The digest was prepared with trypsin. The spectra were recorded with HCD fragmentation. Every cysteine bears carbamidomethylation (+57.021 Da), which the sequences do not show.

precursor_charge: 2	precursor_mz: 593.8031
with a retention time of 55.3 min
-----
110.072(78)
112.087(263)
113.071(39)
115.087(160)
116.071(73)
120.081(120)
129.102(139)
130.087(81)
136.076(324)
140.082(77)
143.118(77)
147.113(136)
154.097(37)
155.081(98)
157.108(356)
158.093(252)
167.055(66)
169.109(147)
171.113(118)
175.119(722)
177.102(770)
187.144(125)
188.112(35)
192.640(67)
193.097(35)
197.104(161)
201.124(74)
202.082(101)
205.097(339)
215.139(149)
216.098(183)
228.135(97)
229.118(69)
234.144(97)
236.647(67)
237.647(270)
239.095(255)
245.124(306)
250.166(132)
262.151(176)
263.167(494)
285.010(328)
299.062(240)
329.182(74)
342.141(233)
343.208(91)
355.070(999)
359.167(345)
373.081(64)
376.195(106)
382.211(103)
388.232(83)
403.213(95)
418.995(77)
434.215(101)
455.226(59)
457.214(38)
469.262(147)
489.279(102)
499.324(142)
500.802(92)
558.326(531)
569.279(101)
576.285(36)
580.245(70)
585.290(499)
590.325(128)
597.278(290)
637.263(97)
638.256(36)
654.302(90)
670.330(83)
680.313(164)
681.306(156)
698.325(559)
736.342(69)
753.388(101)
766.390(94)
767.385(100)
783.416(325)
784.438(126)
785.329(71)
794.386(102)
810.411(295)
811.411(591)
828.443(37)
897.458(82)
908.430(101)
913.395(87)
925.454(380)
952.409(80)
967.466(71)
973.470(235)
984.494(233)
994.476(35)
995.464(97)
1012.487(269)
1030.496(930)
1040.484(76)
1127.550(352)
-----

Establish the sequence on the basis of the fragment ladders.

The uncharged mass of the precursor at m/z 593.8031 (2+) is 1185.592 Da.

Beginning at water plus a proton (19.018), read the y ions from the C-terminus:
y1 175.119: +156.101 = R
y2 262.151: +87.032 = S
y3 376.195: +114.044 = N
y4 489.279: +113.084 = L/I
y5 590.325: +101.046 = T
y6 753.388: +163.063 = Y
y7 810.411: +57.023 = G
y8 973.470: +163.059 = Y
y9 1030.496: +57.026 = G
Last y ion to whole peptide (MH+): 156.10 = R

Beginning at a proton (1.007), read the b ions from the N-terminus:
b(n) 434.215: +433.208 = residues left unassigned
b(n) 597.278: +163.063 = Y
b(n) 698.325: +101.047 = T
b(n) 811.411: +113.086 = L/I
b(n) 925.454: +114.043 = N
b(n) 1012.487: +87.033 = S
Mass difference, last b ion to MH+ minus H2O: 156.10 = R

The matched peptide reads RGYGYTINSR and has a calculated mass of 1185.589 Da. Caveat: nothing in these steps tells L from I.

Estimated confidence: firm
Peak identities:
| m/z | ion |
|---|---|
| 112.087 | immonium R-NH3 |
| 136.076 | immonium Y |
| 157.108 | y1-H2O |
| 158.093 | y1-NH3 |
| 175.119 | y1 |
| 187.144 | internal TI-CO |
| 197.104 | b2-NH3 |
| 202.082 | internal NS |
| 215.139 | internal TI |
| 228.135 | internal IN |
| 245.124 | y2-NH3 |
| 262.151 | y2 |
| 329.182 | internal TIN |
| 359.167 | y3-NH3 |
| 376.195 | y3 |
| 434.215 | b4 |
| 489.279 | y4 |
| 585.290 | prec-NH3++ |
| 590.325 | y5 |
| 597.278 | b5 |
| 670.330 | a6 |
| 680.313 | b6-H2O |
| 681.306 | b6-NH3 |
| 698.325 | b6 |
| 753.388 | y6 |
| 783.416 | a7 |
| 794.386 | b7-NH3 |
| 810.411 | y7 |
| 811.411 | b7 |
| 897.458 | a8 |
| 908.430 | b8-NH3 |
| 925.454 | b8 |
| 973.470 | y8 |
| 984.494 | a9 |
| 994.476 | b9-H2O |
| 995.464 | b9-NH3 |
| 1012.487 | b9 |
| 1030.496 | y9 |